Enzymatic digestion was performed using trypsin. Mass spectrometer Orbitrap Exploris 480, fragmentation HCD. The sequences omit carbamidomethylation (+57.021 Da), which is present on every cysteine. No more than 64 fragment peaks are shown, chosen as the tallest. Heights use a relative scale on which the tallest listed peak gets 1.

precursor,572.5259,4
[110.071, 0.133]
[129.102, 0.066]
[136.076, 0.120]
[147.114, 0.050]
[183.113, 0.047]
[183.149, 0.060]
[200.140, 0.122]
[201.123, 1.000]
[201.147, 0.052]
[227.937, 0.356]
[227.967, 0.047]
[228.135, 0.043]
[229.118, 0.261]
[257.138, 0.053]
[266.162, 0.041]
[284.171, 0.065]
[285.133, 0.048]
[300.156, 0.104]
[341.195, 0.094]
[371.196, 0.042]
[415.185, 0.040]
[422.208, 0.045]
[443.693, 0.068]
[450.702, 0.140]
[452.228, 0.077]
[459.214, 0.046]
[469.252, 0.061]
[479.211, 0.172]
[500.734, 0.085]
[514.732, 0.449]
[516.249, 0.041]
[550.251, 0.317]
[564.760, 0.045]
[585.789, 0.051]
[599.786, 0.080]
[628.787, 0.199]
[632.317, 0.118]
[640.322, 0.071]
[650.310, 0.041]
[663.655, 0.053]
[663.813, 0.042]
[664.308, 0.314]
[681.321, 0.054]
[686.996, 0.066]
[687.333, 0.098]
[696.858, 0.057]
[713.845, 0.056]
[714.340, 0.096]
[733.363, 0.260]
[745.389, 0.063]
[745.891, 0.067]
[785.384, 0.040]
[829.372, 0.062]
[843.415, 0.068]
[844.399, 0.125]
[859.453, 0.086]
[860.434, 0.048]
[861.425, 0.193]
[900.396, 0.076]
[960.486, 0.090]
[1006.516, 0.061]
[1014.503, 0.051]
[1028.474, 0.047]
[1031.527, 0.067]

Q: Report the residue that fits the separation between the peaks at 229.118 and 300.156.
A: Difference 71.038, in line with alanine (A) (residue mass 71.037).

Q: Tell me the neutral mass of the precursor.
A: Mass (neutral) 2286.074 Da, computed as (m/z − 1.00728) × 4.

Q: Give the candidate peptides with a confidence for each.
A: DLAAFDRSHDQAVQTYQGHK
Chance of being right: 99%

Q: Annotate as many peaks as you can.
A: Imm-H (110.071); y1-H2O (129.102); Imm-Y (136.076); y1 (147.114); int(VQ-CO) (200.140); a2 (201.123); int(VQ) (228.135); b2 (229.118); y2-H2O (266.162); y2 (284.171); b3 (300.156); y3 (341.195); b4 (371.196); y7-H2O(2+) (422.208); y4-NH3 (452.228); y4 (469.252); b10(2+) (564.760); b11(2+) (628.787); y5 (632.317); b12(2+) (664.308); y18(3+) (686.996); y18(3+) iso1 (687.333); b13(2+) (713.845); b19(3+) (714.340); y6 (733.363); y7-H2O (843.415); y7-NH3 (844.399); y7 (861.425); y8 (960.486); y9-NH3 (1014.503); y9 (1031.527)

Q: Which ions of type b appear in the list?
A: b2, b3, b4, b10, b11, b12, b13 and b19.

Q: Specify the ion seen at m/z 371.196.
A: What appears at m/z 371.196 is b4, namely the first 4 residues (DLAA), charge 1+.